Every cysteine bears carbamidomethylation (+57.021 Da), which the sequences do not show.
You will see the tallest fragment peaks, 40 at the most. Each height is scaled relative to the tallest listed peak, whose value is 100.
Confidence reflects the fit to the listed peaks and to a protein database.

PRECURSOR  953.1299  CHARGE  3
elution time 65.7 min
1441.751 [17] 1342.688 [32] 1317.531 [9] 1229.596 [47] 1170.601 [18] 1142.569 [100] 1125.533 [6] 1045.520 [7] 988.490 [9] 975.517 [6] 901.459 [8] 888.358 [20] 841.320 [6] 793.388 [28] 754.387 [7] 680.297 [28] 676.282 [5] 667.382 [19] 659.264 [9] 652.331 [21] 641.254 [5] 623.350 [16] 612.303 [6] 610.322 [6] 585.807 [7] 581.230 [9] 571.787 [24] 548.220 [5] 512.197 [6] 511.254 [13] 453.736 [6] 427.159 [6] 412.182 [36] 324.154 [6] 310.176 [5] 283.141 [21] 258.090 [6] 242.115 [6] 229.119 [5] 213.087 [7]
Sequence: ETTDTEQTPGQEVVLSPGTFMSVTFR
Certainty: 0.90
Modifications: none; Chemical formula: C123H193N31O45S; Mass error: +6.7 ppm; Explained intensity: 61%; Cleavages seen: 8 of 25; Species: Mus musculus; Precursor neutral mass: 2856.368 Da
Matched peaks:
- 988.490: y8
- 1045.520: y9
- 1142.569: y10
- 571.787: y10²⁺
- 1229.596: y11
- 1342.688: y12
- 1441.751: y13
- 548.220: b5
- 1317.531: b12
- 1125.533: y10-NH3
- 213.087: b2-H2O
- 888.358: b8-H2O
- 229.119: int. EV
- 242.115: int. SPG
- 283.141: int. PGQ
- 412.182: int. PGQE
- 511.254: int. PGQEV
- 610.322: int. PGQEVV

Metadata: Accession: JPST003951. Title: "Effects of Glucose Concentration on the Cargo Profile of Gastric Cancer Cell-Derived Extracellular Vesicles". The sample derives from Mus musculus. Conditions of this sample: strain: GAN-KP gastric cancer cells; material: extracellular vesicles from conditioned medium. Protease: trypsin. Mass spectrometer used: Q Exactive.